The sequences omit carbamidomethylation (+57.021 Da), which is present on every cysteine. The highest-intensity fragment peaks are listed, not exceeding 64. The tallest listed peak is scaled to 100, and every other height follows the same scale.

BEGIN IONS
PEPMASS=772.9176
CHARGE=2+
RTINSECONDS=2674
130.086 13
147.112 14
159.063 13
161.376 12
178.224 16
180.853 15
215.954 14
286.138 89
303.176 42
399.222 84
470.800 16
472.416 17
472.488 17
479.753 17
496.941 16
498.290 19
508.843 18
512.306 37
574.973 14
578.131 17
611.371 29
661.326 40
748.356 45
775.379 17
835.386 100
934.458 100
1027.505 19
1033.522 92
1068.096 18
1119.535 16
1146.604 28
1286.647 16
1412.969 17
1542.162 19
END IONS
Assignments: y3 +GAR at 303.176; y7 at 661.326; y8 +S at 748.356; y9 +S at 835.386; y10 +V at 934.458; y11 +V at 1033.522; y12 +I at 1146.604; b3 +ADV at 286.138; b4 +L at 399.222; b5 +I at 512.306; b6 +V at 611.371
Assignment: ADVLIVVSSGSVDGAR (99%)
Modifications: none; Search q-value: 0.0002; Protein: ATPases involved in chromosome partitioning (MSMEI_0949, I7G4I1); Location: 313-328; Measured neutral mass: 1543.821 Da; Residues the ladder does not order: A1-V3, G10-D13, G14-R16

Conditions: Species sampled: Mycolicibacterium smegmatis. The sample was digested using trypsin. MS instrument: Orbitrap Fusion Lumos | fragmentation: HCD.